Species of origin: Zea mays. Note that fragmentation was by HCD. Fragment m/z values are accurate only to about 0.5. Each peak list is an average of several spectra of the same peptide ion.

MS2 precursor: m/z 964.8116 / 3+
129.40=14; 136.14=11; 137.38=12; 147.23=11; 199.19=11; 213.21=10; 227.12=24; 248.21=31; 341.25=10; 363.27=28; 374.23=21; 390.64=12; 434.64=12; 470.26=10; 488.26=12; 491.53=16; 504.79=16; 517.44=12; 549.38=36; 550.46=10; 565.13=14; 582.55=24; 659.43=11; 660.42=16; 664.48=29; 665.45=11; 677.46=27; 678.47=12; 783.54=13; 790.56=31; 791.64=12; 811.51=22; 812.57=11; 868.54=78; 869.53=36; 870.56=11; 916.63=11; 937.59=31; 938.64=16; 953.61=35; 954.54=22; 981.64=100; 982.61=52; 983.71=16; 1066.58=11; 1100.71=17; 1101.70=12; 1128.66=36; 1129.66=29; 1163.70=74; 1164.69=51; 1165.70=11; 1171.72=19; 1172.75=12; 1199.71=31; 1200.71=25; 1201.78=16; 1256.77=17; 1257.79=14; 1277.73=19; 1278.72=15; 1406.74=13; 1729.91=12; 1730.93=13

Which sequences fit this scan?
- RAAFAFFGIFAGTEENPEFIQSVDTK - 99%

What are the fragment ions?
y1	147.23
y2	248.21
y3	363.27
y5	549.38
y6	677.46
y7	790.56
y8	937.59
y9	1066.58
y10	1163.70
y10(2+)	582.55
y11	1277.73
y12	1406.74
b5	517.44
b6	664.48
b7	811.51
b8	868.54
b9	981.64
b9(2+)	491.53
b10	1128.66
b10(2+)	565.13
b11	1199.71
b12	1256.77
b16	1729.91
y6-H2O	659.43
y6-NH3	660.42
a7	783.54
a9	953.61
a10	1100.71
a11	1171.72
y5 13C	550.46
b6 13C	665.45
y6 13C	678.47
y7 13C	791.64
b7 13C	812.57
b8 13C	869.53
y8 13C	938.64
b9 13C	982.61
b10 13C	1129.66
y10 13C	1164.69
b11 13C	1200.71
b12 13C	1257.79
y11 13C	1278.72
b16 13C	1730.93

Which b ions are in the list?
b5, b6, b7, b8, b9, b10, b11, b12 and b16.

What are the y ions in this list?
y1, y2, y3, y5, y6, y7, y8, y9, y10, y11 and y12.

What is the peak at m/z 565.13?
It is b10(2+) at m/z 565.13: the first 10 residues (RAAFAFFGIF), charge 2+.